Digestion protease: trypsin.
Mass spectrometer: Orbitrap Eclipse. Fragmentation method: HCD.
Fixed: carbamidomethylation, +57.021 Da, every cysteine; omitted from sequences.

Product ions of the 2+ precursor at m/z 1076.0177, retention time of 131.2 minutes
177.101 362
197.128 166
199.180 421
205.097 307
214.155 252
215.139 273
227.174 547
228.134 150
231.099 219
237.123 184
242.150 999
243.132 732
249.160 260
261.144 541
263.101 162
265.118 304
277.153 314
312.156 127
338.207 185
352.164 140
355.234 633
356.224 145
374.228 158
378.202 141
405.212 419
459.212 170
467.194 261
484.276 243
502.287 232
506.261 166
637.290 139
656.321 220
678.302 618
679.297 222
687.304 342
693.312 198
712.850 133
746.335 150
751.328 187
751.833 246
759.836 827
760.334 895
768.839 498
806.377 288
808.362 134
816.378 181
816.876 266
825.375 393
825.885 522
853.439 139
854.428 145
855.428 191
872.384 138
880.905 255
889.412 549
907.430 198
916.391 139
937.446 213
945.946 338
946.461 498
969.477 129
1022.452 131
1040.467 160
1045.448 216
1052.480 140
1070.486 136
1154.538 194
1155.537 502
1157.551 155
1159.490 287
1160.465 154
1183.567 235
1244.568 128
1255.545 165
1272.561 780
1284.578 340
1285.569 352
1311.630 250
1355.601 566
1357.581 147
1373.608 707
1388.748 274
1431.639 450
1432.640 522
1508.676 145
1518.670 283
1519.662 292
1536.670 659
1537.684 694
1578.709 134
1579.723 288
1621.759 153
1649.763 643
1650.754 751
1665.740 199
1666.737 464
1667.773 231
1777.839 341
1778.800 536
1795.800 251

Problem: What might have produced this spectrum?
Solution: GFFDPNTHENLTYLQLLE
Confidence: 99%
Not ruled out: none found

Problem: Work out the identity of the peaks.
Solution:
* 261.144 = y2
* 374.228 = y3
* 502.287 = y4
* 205.097 = b2
* 352.164 = b3
* 467.194 = b4
* 916.391 = b8
* 1045.448 = b9
* 1159.490 = b10
* 1272.561 = b11
* 1373.608 = b12
* 687.304 = b12^2
* 1536.670 = b13
* 768.839 = b13^2
* 1649.763 = b14
* 825.375 = b14^2
* 1777.839 = b15
* 889.412 = b15^2
* 945.946 = b16^2
* 243.132 = y2-H2O
* 356.224 = y3-H2O
* 484.276 = y4-H2O
* 1255.545 = b11-NH3
* 1355.601 = b12-H2O
* 678.302 = b12-H2O^2
* 1518.670 = b13-H2O
* 1519.662 = b13-NH3
* 759.836 = b13-H2O^2
* 760.334 = b13-NH3^2
* 816.378 = b14-H2O^2
* 816.876 = b14-NH3^2
* 880.905 = b15-NH3^2
* 937.446 = b16-NH3^2
* 177.101 = a2
* 1244.568 = a11
* 1508.676 = a13
* 1621.759 = a14
* 197.128 = int LT-H2O
* 199.180 = int LL-CO
* 214.155 = int LQ-CO
* 215.139 = int LT
* 227.174 = int LL
* 228.134 = int NL
* 237.123 = int TY-CO
* 242.150 = int LQ
* 249.160 = int YL-CO
* 263.101 = int FD
* 265.118 = int TY
* 277.153 = int YL
* 355.234 = int LQL
* 378.202 = int LTY
* 405.212 = int YLQ
* 506.261 = int TYLQ
* 1537.684 = b13 13C
* 1650.754 = b14 13C